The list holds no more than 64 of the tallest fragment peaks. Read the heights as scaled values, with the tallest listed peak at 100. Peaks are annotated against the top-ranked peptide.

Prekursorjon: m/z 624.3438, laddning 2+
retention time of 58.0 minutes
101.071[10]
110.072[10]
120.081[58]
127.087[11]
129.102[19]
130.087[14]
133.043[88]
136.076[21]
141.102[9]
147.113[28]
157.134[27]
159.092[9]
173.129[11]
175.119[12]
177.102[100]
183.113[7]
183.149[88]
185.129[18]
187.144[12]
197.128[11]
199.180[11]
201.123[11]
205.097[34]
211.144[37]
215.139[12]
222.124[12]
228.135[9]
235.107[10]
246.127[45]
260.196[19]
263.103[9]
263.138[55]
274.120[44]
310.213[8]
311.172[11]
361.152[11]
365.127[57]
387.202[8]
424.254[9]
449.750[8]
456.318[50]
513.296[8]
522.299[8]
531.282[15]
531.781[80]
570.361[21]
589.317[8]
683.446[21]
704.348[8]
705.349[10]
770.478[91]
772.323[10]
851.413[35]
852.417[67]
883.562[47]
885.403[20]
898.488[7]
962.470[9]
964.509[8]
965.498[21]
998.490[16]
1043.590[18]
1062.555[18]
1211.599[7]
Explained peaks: a2 at 177.102, y7 at 770.478, imm C(cam) at 133.043, imm F at 120.081, b3 at 365.127, y4 at 456.318, y8 at 883.562, b2 at 205.097, y1 at 147.113, y5 at 570.361, y6 at 683.446, y1-18 at 129.102, y2 at 260.196, y9 at 1043.590, y1-17 at 130.087, int. C[+57.0215]LS at 361.152, int. NPV at 311.172, int. INPV at 424.254, y9-18(2+) at 513.296, int. PVL at 310.213, y9(2+) at 522.299
Call: GFC[+57.0215]LSINPVLK
Reliability: 99%
Next best: n/a
Modified residues: carbamidomethylation on C3
Elemental formula: C57H94N14O15S
Theoretical neutral mass: 1246.6744 Da
Intensity explained: 45%
From protein: Methyltransferase type 12 domain-containing protein (PSYICH_LOCUS7905, A0A9P0GBM7)
Location: 213-223
Taxon: Psylliodes chrysocephalus
Measured neutral mass: 1246.673 Da
Probable second peptide in the scan: GFDQTINVILDESHER, charge 3, m/z 624.97; its peaks: y1 at 175.119, y6 at 772.323, y7 at 885.403, y8 at 998.490, y10 at 1211.599

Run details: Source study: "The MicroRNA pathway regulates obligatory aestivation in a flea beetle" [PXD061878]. Source species: Psylliodes chrysocephalus. The sample: material: whole body, adult females (pool of 4). The digestion used trypsin. MS instrument: Q Exactive | fragmentation: HCD.